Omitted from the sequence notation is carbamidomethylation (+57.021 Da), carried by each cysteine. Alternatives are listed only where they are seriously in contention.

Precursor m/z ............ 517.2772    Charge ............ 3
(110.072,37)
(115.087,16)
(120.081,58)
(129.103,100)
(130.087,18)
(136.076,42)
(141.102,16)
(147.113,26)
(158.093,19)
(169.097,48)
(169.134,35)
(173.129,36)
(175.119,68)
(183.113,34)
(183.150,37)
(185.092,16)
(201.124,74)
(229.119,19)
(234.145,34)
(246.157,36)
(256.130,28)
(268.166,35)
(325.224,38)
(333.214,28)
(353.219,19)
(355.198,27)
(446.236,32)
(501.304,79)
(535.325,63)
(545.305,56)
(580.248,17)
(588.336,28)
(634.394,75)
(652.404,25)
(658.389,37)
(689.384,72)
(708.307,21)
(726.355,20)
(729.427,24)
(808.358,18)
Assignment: QDHAQQLAIVAEAR
Estimated confidence: high
Runners-up: none
Error: +5.7 ppm; Share of listed intensity explained: 23%; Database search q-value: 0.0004; Protein: Nuclear mitotic apparatus protein 1 (Numa1, E9Q7G0); Protein positions: 573-586; Neutral mass: 1548.810 Da
Marked peaks:
imm. H 110.07
y(1)-NH3+ 158.09
y(1)+ 175.12
y(2)+ 246.16
y(4)+ 446.24
y(5)+ 545.31
b(5)+ 580.25
y(6)+ 658.39
b(6)+ 708.31
y(7)+ 729.43
Further peaks fit a co-eluting peptide: EVVKPVPITSPAVSK, charge 3, m/z 517.65; its peaks: y(1)+ 147.11, b(2)+ 229.12, y(2)+ 234.15, y(3)+ 333.21, y(5)+ 501.30, y(6)+ 588.34, b(6)+ 652.40, y(7)+ 689.38

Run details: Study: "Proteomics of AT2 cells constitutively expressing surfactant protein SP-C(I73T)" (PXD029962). The sample was sourced from Mus musculus. Conditions of this sample: strain: C57BL/6J; material: isolated lung alveolar type 2 cells; genotype: Sftpc I73T knock-in with Emc3 deletion in AT2 cells (I73T/CreERT;Emc3 flox/flox). The digest was prepared with trypsin. Instrument and fragmentation method: Q Exactive HF, HCD.